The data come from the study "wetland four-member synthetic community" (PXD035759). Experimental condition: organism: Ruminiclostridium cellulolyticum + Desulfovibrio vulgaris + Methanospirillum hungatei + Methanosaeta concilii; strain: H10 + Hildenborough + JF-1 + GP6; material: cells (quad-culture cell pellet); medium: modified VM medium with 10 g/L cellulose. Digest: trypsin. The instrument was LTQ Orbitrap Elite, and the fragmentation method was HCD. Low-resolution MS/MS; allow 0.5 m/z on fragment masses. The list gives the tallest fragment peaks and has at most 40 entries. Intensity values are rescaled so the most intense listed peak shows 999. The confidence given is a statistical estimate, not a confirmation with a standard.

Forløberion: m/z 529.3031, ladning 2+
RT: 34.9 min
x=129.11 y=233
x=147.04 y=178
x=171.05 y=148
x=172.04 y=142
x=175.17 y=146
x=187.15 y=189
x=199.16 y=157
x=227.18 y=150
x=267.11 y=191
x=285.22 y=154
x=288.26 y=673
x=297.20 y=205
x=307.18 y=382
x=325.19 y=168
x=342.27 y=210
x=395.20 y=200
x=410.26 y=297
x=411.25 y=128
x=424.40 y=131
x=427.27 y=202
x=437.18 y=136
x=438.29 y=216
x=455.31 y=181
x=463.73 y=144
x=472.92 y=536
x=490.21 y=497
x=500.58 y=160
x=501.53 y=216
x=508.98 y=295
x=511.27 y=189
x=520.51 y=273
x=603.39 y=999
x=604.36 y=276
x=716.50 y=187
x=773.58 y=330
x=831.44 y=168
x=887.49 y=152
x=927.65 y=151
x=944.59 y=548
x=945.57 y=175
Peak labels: 171.05 = b2+ | 175.17 = y1+ | 267.11 = b3-H2O+ | 285.22 = b3+ | 288.26 = y2+ | 325.19 = b4-NH3+ | 342.27 = b4+ | 438.29 = b5-NH3+ | 455.31 = b5+ | 472.92 = y9++ | 490.21 = y4+ | 520.51 = precursor-H2O++ | 603.39 = y5+ | 604.36 = y5+ iso1 | 716.50 = y6+ | 773.58 = y7+ | 887.49 = y8+ | 944.59 = y9+ | 945.57 = y9+ iso1
Plausible peptides: {"LGNGILSDIR": "very high"}
Modifications: none; Molecular formula: C45H80N14O15; Calculated mass: 1056.5928 Da; Explained intensity: 60%; Backbone bonds with an ion: 8 of 9; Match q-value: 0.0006; From protein: Type IV pilus assembly protein PilO (Ccel_2406, B8I5K0); Location: 157-166; Taxon: Ruminiclostridium cellulolyticum